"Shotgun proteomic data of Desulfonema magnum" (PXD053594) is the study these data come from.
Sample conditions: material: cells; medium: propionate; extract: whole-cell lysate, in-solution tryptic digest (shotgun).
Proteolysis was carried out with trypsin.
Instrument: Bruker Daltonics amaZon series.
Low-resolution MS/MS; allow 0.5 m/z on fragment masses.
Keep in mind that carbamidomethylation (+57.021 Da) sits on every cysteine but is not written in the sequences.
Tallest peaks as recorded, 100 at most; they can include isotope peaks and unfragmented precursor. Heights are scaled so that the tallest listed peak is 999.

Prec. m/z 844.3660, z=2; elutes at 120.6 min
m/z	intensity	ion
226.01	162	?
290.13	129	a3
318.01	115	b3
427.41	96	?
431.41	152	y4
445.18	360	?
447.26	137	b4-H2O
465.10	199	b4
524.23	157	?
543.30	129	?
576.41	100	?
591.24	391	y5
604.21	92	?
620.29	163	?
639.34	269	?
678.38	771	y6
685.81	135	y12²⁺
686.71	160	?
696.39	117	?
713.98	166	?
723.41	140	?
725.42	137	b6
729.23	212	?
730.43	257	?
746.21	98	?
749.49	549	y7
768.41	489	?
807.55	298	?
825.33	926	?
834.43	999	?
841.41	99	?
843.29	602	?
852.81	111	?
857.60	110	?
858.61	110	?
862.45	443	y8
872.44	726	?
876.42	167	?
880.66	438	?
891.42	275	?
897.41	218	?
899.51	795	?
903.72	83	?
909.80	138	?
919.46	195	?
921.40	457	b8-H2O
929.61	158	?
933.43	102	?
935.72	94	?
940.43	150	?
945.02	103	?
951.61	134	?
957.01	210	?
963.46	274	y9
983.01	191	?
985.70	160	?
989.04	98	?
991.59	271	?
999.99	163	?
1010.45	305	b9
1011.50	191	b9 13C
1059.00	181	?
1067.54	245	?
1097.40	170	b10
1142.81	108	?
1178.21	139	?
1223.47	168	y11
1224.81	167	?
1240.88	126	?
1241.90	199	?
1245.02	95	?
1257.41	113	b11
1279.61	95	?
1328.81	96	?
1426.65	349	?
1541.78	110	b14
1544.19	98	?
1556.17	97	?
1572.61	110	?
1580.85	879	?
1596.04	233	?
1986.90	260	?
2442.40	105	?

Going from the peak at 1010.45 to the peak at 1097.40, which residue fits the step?
Gap 86.95: serine (S), residue mass 87.03.

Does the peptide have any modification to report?
No modifications to list.

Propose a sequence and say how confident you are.
GEMFMETLASCGLNK
Confidence: 99%